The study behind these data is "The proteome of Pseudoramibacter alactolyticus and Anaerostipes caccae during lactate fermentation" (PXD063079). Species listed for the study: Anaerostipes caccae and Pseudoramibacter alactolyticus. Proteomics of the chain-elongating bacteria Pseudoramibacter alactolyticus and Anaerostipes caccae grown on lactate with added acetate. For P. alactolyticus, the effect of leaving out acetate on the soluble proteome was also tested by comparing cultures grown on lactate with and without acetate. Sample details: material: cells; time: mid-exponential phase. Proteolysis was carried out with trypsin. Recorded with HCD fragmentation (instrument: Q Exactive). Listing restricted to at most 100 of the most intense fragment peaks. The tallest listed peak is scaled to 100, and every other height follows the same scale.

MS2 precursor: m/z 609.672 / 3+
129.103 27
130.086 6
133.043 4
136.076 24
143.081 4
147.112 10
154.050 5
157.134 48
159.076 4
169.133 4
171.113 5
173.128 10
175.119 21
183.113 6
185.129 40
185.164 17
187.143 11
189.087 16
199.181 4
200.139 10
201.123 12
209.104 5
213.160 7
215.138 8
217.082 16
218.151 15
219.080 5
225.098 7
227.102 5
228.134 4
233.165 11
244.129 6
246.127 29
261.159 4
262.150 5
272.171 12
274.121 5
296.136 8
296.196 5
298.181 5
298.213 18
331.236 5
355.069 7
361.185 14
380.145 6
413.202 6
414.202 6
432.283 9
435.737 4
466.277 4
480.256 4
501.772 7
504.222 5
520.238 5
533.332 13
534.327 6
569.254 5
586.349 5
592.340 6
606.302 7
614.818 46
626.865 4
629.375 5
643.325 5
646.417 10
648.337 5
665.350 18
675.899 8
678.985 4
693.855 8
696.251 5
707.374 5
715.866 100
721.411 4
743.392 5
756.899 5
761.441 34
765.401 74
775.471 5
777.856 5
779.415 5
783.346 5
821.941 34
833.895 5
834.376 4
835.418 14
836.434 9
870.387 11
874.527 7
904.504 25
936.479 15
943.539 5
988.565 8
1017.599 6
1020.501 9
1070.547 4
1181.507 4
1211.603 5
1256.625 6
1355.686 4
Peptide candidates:
1. ALIVTTPEVSAIRDADR, probability 0.99
Mods: none
Chemical formula: C78H135N23O27
Share of listed intensity explained: 39%
Backbone bonds with an ion: 8 of 16
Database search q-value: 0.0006
Organism: Anaerostipes caccae
Measured neutral mass: 1825.994 Da
Order not fixed by the main ion series: A1-L2, P7-E8, V9-D14, A15-D16
Annotated peaks:
ion	m/z
a2	157.134
y1	175.119
b2	185.129
b3	298.213
y3	361.185
internal PEVS	413.202
y9^2	501.772
y11-NH3^2	606.302
y11^2	614.818
y12^2	665.350
y13^2	715.866
y14^2	765.401
y15^2	821.941
y11-NH3	1211.603